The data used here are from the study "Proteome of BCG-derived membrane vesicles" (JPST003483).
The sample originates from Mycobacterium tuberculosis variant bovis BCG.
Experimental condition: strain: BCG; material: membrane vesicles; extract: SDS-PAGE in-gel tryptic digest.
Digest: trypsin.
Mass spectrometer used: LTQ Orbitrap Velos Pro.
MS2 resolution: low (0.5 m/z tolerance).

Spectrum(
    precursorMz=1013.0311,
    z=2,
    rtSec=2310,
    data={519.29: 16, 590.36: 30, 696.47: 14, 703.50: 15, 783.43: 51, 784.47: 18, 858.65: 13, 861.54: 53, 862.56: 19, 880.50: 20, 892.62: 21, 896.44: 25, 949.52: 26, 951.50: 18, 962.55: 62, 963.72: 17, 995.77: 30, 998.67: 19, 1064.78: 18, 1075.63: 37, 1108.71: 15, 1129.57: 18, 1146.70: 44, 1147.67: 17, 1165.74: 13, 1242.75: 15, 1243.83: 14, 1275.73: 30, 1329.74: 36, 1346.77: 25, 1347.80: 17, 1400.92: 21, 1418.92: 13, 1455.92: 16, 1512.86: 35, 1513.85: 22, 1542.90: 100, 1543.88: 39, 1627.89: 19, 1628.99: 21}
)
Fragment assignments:
696.47  y6
783.43  y7
896.44  y8
1108.71  y10
1455.92  y13
1512.86  y14
1627.89  y15
892.62  y17++
1129.57  b11
1242.75  b12
1329.74  b13
1400.92  b14
784.47  y7 isotope
1243.83  b12 isotope
1513.85  y14 isotope
1628.99  y15 isotope
ID: [+57.0215]-LAGVDGPYSVLLSADVYTK, 60%